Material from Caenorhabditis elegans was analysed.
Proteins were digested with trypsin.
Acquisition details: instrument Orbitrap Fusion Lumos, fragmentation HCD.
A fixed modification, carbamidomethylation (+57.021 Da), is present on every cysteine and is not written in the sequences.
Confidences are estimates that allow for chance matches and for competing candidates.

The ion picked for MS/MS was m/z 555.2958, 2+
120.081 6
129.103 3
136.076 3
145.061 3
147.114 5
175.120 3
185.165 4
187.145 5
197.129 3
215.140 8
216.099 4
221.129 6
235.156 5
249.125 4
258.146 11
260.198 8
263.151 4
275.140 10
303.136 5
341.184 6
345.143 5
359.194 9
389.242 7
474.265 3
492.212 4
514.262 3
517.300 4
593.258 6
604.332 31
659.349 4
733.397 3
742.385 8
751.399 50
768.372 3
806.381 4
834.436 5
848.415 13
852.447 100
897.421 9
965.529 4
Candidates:
- GSITFSALGEK [low]
- GISTFSALGEK [very low]
These differ by one swap of neighbours.
Measured neutral mass: 1108.577 Da
Peak identities, assuming the first:
y8	852.447
y7	751.399
y6	604.332
b3	258.146
b4	359.194
internal IT	215.140
b4-H2O	341.184
internal TF-CO	221.129
immonium F	120.081
internal IT-CO	187.145
y1	147.114
b9	834.436
y9	965.529
y5	517.300
internal TF	249.125
b2	145.061
y1-H2O	129.103
y7-H2O	733.397
y9-H2O++	474.265
internal IT-H2O	197.129